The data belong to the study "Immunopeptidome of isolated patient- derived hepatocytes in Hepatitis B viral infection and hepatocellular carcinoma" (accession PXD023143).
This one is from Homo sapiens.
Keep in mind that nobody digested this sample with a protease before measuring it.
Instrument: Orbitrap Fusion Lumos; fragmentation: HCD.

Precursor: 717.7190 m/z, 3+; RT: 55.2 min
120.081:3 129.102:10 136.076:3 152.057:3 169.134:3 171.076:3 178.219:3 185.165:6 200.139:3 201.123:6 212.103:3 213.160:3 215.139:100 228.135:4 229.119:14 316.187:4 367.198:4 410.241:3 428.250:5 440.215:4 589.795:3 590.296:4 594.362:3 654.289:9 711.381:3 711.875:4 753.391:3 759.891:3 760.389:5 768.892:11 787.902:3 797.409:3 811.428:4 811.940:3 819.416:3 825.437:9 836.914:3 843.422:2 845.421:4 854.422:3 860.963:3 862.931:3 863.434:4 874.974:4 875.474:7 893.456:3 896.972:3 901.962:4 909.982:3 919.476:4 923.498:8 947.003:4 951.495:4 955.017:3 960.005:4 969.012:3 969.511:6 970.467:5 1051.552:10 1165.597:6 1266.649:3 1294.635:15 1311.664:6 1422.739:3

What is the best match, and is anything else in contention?
VEVGPRDGLQNEKNIVSTPV, 99%

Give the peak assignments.
- 215.14: y2
- 316.19: y3
- 229.12: b2
- 753.39: b7
- 923.50: b9
- 1051.55: b10
- 1165.60: b11
- 1294.64: b12
- 1422.74: b13
- 711.88: b13^2
- 768.89: b14^2
- 825.44: b15^2
- 874.97: b16^2
- 969.01: b18^2
- 875.47: y16-17^2
- 367.20: b4-18
- 759.89: b14-18^2
- 760.39: b14-17^2
- 909.98: b17-17^2
- 960.01: b18-18^2
- 201.12: a2
- 1266.65: a12
- 185.17: IV-28 internal
- 200.14: NI-28 internal
- 213.16: IV internal
- 228.14: NI internal
- 969.51: b18^2 M+1